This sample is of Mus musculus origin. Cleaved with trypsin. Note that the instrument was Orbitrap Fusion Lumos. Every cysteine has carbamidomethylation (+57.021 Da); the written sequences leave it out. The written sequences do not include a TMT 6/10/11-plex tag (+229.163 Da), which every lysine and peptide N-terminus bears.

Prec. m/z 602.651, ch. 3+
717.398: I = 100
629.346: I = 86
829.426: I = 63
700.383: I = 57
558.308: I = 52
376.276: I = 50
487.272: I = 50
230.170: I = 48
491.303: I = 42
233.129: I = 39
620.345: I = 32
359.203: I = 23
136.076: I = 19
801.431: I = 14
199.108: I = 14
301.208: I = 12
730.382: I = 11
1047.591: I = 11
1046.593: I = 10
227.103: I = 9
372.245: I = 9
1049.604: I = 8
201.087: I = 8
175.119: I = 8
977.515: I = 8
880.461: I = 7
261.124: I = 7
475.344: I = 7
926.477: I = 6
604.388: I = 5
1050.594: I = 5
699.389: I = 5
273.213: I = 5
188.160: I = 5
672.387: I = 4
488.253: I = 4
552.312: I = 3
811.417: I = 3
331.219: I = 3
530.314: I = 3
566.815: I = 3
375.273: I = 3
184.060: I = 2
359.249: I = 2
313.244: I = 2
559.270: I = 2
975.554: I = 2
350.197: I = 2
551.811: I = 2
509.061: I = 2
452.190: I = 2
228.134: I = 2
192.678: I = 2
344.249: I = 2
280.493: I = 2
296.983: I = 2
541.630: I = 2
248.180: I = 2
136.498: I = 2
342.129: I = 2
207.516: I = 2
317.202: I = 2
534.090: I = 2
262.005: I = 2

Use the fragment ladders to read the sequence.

For the precursor at m/z 602.651 in charge state 3+, the neutral mass is 1804.931 Da.

Here is the y series, read from the C-terminus and starting from water plus a proton (19.018):
y1 376.276: +357.258 = K(+229.16)
y2 491.303: +115.027 = D
y3 620.345: +129.042 = E
y4 717.398: +97.053 = P
y5 880.461: +163.063 = Y
y6 977.515: +97.054 = P
The whole peptide (MH+) lies 828.42 above the last y ion, matching a gap that this step does not resolve

With a proton (1.007) as the starting point, the b ladder from the N-terminus reads:
b1 301.208: +300.201 = A with the terminal +229.16
b2 372.245: +71.037 = A
b3 487.272: +115.027 = D
b4 558.308: +71.036 = A
b5 629.346: +71.038 = A
b6 700.383: +71.037 = A
b7 829.426: +129.043 = E
b8 926.477: +97.051 = P

AADAAAEPYPEDK, calculated mass 1804.925 Da, is the peptide that was matched.

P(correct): 0.99
Labelled peaks: y1 376.276 | y2 491.303 | y3 620.345 | y4 717.398 | y4^2 359.203 | y5 880.461 | y6 977.515 | b1 301.208 | b2 372.245 | b3 487.272 | b4 558.308 | b5 629.346 | b6 700.383 | b7 829.426 | b8 926.477 | y1-NH3 359.249 | y4-H2O 699.389 | y4-H2O^2 350.197 | b7-H2O 811.417 | a1 273.213 | a2 344.249 | a4 530.314 | a6 672.387 | a7 801.431 | internal EP-CO 199.108 | internal AE 201.087 | internal EP 227.103 | internal PY-CO 233.129 | internal PY 261.124 | internal PED 342.129 | immonium Y 136.076 | tag ion 230.170